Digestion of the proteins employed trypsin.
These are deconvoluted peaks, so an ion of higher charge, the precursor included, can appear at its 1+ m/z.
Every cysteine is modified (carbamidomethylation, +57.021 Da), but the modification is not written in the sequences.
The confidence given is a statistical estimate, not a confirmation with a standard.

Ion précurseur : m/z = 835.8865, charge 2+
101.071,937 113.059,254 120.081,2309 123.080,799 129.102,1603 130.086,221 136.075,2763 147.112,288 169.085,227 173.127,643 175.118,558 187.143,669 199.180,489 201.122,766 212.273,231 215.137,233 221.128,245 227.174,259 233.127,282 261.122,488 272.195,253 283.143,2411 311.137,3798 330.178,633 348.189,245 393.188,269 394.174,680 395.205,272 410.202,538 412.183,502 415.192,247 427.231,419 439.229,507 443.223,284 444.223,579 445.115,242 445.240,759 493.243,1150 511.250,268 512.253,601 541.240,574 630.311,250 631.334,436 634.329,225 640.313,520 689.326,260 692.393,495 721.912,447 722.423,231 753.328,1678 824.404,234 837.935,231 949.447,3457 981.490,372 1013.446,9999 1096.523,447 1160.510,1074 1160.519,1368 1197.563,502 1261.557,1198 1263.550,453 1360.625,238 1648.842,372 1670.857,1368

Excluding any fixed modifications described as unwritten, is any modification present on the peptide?
Yes - oxidation on M10.

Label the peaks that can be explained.
120.081 [imm. F] | 136.075 [imm. Y] | 173.127 [internal VT-28] | 175.118 [y1] | 201.122 [internal VT] | 233.127 [internal PY-28] | 261.122 [internal PY] | 283.143 [a2] | 311.137 [b2] | 330.178 [internal FVT-18] | 348.189 [internal FVT] | 410.202 [b3] | 445.240 [internal VTFP] | 493.243 [b4-18] | 511.250 [b4] | 640.313 [b5-18] | 689.326 [y6-64] | 753.328 [y6] | 949.447 [y8-64] | 1013.446 [y8] | 1160.519 [y9] | 1197.563 [y10-64] | 1261.557 [y10] | 1360.625 [y11]

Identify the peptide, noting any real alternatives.
YFVTFPYPYM[Oxidation]NGR [99%]

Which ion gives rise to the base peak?
Ion y8 is the peak at m/z 1013.446: the last 8 residues (PYPYMNGR), charge 1+.

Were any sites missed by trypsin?
Count: 0.

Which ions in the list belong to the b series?
b2, b3 and b4.